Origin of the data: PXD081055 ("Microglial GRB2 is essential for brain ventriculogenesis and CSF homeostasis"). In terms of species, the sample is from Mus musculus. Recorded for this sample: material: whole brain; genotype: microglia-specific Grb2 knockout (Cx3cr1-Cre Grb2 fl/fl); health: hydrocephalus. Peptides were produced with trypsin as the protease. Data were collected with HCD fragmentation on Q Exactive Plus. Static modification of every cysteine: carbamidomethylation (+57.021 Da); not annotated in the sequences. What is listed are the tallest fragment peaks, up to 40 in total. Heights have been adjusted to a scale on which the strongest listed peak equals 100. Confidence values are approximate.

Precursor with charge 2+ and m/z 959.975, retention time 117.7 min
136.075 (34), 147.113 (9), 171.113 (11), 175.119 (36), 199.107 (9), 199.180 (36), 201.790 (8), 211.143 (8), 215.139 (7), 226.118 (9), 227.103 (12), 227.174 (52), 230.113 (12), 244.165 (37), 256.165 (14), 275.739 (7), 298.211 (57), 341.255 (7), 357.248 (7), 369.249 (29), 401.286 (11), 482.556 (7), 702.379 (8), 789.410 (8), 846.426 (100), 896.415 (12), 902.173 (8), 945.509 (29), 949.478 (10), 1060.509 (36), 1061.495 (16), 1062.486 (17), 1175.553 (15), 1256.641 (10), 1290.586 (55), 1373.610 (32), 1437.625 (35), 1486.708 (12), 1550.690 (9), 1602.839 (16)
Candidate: LLAALM(+15.99)DDDVGSGEDLLR
Confidence: 0.99
Next best: n/a
Calculated mass: 1917.9354 Da
From protein: Talin-2 (Tln2, Q71LX4)
Organism: Mus musculus
Residues the ladder does not order: G13-D15
Fragment annotation:
136.075 34 n/a
147.113 9 n/a
171.113 11 n/a
175.119 36 y1
199.107 9 n/a
199.180 36 a2
201.790 8 n/a
211.143 8 n/a
215.139 7 n/a
226.118 9 n/a
227.103 12 n/a
227.174 52 b2
230.113 12 n/a
244.165 37 n/a
256.165 14 internal LAA
275.739 7 n/a
298.211 57 b3
341.255 7 a4
357.248 7 n/a
369.249 29 b4
401.286 11 y3
482.556 7 n/a
702.379 8 y6
789.410 8 y7
846.426 100 y8
896.415 12 n/a
902.173 8 n/a
945.509 29 y9
949.478 10 n/a
1060.509 36 y10
1061.495 16 n/a
1062.486 17 n/a
1175.553 15 y11
1256.641 10 n/a
1290.586 55 y12
1373.610 32 y13-64
1437.625 35 y13
1486.708 12 y14-64
1550.690 9 y14
1602.839 16 n/a